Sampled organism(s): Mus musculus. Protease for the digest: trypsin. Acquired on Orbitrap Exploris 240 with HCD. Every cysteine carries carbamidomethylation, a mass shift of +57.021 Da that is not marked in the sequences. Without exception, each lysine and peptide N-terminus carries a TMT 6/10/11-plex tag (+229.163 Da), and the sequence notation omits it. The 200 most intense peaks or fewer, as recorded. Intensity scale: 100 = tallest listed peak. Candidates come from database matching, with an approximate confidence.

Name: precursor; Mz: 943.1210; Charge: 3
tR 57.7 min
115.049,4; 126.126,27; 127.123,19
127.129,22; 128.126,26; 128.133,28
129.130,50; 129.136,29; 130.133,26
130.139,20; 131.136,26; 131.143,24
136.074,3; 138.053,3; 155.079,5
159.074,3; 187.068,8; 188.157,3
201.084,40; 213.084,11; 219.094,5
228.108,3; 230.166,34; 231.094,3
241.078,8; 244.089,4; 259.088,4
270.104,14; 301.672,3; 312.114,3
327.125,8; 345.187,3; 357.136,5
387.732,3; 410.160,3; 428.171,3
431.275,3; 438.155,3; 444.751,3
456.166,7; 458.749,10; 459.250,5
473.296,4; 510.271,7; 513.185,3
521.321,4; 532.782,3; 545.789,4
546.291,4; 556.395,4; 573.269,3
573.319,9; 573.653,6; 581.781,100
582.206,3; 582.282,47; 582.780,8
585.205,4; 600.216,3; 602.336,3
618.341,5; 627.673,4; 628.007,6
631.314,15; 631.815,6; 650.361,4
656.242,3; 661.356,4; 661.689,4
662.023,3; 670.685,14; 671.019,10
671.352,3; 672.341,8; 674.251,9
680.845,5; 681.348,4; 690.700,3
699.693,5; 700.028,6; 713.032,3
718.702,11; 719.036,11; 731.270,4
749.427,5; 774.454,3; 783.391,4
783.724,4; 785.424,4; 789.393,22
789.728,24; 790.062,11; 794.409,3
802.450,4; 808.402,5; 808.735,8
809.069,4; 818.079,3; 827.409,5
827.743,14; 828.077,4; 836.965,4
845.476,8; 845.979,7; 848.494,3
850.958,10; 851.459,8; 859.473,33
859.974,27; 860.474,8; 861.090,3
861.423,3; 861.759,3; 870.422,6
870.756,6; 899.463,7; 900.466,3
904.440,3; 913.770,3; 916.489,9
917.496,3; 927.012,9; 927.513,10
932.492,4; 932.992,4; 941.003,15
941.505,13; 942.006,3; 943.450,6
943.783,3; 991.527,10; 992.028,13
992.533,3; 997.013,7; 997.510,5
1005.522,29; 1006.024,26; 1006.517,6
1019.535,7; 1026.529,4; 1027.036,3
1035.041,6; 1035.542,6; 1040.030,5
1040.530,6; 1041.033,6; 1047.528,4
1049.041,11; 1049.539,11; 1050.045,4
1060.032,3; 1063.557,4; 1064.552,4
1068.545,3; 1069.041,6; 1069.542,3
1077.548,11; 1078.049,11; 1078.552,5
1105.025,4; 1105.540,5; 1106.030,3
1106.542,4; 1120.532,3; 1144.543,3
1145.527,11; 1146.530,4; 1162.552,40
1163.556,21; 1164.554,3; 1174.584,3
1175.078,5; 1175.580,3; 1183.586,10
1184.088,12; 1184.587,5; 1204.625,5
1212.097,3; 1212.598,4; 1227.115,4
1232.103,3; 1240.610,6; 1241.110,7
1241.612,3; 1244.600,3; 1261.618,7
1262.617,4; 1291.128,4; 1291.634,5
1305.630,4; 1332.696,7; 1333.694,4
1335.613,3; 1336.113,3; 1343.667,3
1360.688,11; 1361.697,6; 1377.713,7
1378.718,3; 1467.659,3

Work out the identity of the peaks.
b8 2+ 581.781
reporter 129.130
b8 2+ iso1 582.282
b8 1162.552
y2-H2O 201.084
whole tag 230.166
b11 2+ 859.473
b13 2+ 1005.522
reporter 129.136
reporter 128.133
b11 2+ iso1 859.974
reporter 126.126
reporter 131.136
reporter 130.133
b13 2+ iso1 1006.024
reporter 128.126
reporter 131.143
reporter 127.129
b8 iso1 1163.556
reporter 130.139
reporter 127.123
b9 2+ 631.314
b12 2+ 941.003
internal GPD 270.104
b12 2+ iso1 941.505
b17 2+ iso1 1184.088
b14 2+ iso1 1049.539
b10 1360.688
b15 2+ 1077.548
b15 2+ iso1 1078.049
b8-NH3 1145.527
internal PD 213.084
b14 2+ 1049.041
b6 2+ 458.749
b11-NH3 2+ 850.958
b17 2+ 1183.586
b6 916.489
y7 674.251
b8 2+ iso2 582.780
internal GPDG 327.125
internal GE 187.068
b4-NH3 672.341
b11 2+ iso2 860.474
internal EE-H2O 241.078
b11-NH3 2+ iso1 851.459
b9 1261.618
b13-NH3 2+ 997.013
b6-NH3 899.463
a10 1332.696
internal PDGGE 456.166
a7 1019.535
b19 2+ iso1 1241.110
b15-NH3 2+ 1069.041
b10 iso1 1361.697
b19 2+ 1240.610
b14-H2O 2+ iso2 1041.033
b14-H2O 2+ iso1 1040.530
b9 2+ iso1 631.815
b14-H2O 2+ 1040.030
b13-NH3 2+ iso1 997.510
internal GP 155.079
internal SGPD 357.136
b6 2+ iso1 459.250
b15 2+ iso2 1078.552
b17 2+ iso2 1184.587
y2 219.094
internal VKYE 749.427
b10 2+ 680.845
b17-NH3 2+ 1175.078
internal EE 259.088
b8-NH3 iso1 1146.530
b10 2+ iso1 681.348
internal GG 115.049
b9 iso1 1262.617
y8 731.270
internal GGE 244.089
a10 iso1 1333.694
b7 1047.528
internal VVK 556.395
internal PDGGEE 585.205
b14 2+ iso2 1050.045
b18 2+ iso1 1212.598
b2 473.296
b12-NH3 2+ 932.492
internal KYE 650.361
b5-NH3 785.424
b12-NH3 2+ iso1 932.992
b5 802.450
internal KY 521.321
b8 iso2 1164.554
b18 2+ 1212.097
b19 2+ iso2 1241.612
a5 774.454
b10-NH3 1343.667
b9-NH3 1244.600
b15-NH3 2+ iso1 1069.542
b3 602.336
b8-NH3 2+ 573.269
b6 iso1 917.496
internal EE-CO 231.094
Imm-Y 136.074
b6-NH3 iso1 900.466
internal GE-CO 159.074
b19-NH3 2+ 1232.103
b15-H2O 2+ 1068.545
b17-H2O 2+ 1174.584
b3 2+ 301.672
b8-H2O 1144.543
b12 2+ iso2 942.006
y7-H2O 656.242
b17-NH3 2+ iso1 1175.580
b4 2+ 345.187
y12 1467.659

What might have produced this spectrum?
  SRESLNMDVVKYESGPDGGEEA | firm